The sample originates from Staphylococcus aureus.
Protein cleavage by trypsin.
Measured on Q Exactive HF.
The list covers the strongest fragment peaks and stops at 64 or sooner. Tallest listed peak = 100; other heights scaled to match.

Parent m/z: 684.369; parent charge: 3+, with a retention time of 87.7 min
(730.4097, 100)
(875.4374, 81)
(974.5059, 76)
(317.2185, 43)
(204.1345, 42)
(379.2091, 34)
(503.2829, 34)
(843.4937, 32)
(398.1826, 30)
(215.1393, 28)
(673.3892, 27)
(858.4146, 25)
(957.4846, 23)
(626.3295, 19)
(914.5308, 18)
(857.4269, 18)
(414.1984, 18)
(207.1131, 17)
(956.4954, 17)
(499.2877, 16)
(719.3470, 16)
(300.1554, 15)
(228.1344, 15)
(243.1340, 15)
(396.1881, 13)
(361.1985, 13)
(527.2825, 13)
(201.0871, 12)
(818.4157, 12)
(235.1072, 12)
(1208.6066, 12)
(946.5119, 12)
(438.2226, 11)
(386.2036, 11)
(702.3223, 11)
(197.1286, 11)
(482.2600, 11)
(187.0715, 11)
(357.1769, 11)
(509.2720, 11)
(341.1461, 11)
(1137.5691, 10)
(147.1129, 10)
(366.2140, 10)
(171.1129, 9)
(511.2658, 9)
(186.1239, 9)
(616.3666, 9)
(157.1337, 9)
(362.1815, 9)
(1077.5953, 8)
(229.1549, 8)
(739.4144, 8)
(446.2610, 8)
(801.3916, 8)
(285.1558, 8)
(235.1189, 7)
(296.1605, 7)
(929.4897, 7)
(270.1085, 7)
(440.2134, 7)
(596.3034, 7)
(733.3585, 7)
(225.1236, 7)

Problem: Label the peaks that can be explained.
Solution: 147.1129: y1 | 171.1129: LG internal | 186.1239: y2-H2O | 187.0715: GE internal | 204.1345: y2 | 207.1131: YA-CO internal | 215.1393: EI-CO internal | 225.1236: b2-NH3 | 228.1344: LGG internal | 235.1072: YA internal | 235.1189: HP internal | 243.1340: EI internal | 285.1558: GGLG internal | 300.1554: LGE internal | 317.2185: y3 | 341.1461: PNE internal | 357.1769: GLGE internal | 361.1985: b3-H2O | 362.1815: b3-NH3 | 379.2091: b3 | 438.2226: b8 2+ | 440.2134: PNEV internal | 446.2610: y4 | 503.2829: y5 | 596.3034: PNEVGV internal | 616.3666: y6 | 673.3892: y7 | 702.3223: b6-NH3 | 719.3470: b6 | 730.4097: y8 | 801.3916: b7-NH3 | 818.4157: b7 | 843.4937: y9 | 857.4269: b8-H2O | 858.4146: b8-NH3 | 875.4374: b8 | 914.5308: y10 | 946.5119: a9 | 956.4954: b9-H2O | 957.4846: b9-NH3 | 974.5059: b9 | 1077.5953: y11 | 1137.5691: b10 | 1208.6066: b11

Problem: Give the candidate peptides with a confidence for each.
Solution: QLHPNEVGVYALGGLGEIGK - very strong

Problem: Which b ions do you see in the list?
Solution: b3, b6, b7, b8, b9, b10 and b11.

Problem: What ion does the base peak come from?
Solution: What appears at m/z 730.4097 is y8, namely the last 8 residues (GGLGEIGK), charge 1+.

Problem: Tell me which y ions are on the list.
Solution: y1, y2, y3, y4, y5, y6, y7, y8, y9, y10 and y11.